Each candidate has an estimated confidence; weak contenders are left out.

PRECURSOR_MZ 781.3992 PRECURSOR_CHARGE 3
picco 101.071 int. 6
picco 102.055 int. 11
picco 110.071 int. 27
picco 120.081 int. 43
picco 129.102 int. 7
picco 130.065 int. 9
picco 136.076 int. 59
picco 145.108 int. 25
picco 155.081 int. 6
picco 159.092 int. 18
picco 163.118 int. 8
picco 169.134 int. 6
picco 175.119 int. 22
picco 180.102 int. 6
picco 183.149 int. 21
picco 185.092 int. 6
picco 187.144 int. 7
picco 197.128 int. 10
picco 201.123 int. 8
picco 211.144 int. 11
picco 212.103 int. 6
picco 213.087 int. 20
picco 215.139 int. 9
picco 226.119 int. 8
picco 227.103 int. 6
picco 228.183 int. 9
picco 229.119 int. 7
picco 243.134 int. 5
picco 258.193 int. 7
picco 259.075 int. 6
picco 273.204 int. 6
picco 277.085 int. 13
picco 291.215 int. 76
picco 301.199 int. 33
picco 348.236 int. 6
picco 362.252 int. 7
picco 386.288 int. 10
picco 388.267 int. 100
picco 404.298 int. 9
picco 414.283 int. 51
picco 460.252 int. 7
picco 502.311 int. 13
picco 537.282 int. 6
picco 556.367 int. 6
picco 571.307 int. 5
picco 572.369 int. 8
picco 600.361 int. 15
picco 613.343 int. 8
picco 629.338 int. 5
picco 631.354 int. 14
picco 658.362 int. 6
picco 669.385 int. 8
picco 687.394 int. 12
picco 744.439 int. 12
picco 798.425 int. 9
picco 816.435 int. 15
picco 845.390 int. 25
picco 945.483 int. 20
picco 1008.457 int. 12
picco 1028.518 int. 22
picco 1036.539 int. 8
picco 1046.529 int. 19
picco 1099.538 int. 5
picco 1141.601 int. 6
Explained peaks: {"y1 +K[iTRAQ4plex]": 291.215, "y2 +P": 388.267, "y3 +N": 502.311, "y4 +E": 631.354, "y5 +L": 744.439, "y7 +EY": 1036.539, "b2 +[iTRAQ4plex]-GV": 301.199, "b3 +I": 414.283, "b4 +W": 600.361, "b5 +S": 687.394, "b6 +E": 816.435, "b7 +E": 945.483, "b8 +T": 1046.529, "y4-H2O": 613.343, "b5-H2O": 669.385, "b6-H2O": 798.425, "b8-H2O": 1028.518, "b9-H2O": 1141.601, "a2": 273.204, "a3": 386.288, "a4": 572.369, "internal TL-CO": 187.144, "internal TL-H2O": 197.128, "internal NP": 212.103, "internal TL": 215.139, "internal LE": 243.134, "internal M[Oxidation]E-H2O": 259.075, "internal M[Oxidation]E": 277.085, "imm E": 102.055, "imm Y": 136.076, "imm W": 159.092, "tag ion": 145.108}
Best match: [iTRAQ4plex]-GVIWSEETLM[Oxidation]EYLENPK[iTRAQ4plex]
Reliability: near certain
Modifications: an iTRAQ 4-plex tag on the N-terminus, oxidation on M10 and an iTRAQ 4-plex tag on K17; Elemental formula: C100[13C]6H164N22[15N]2O33S; Calculated monoisotopic mass: 2341.1755 Da; Precursor mass error: +0.1 ppm; Intensity explained: 65%; Bond coverage: 13 of 16; Order not fixed by the main ion series: G1-V2, L9-M10, E11-Y12

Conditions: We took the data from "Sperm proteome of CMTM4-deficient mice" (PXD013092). Biological source: Mus musculus. Experimental condition: material: sperm; itraq mix: Cmtm4 knockout and wild type. Proteins were proteolysed with trypsin. The instrument was Q Exactive.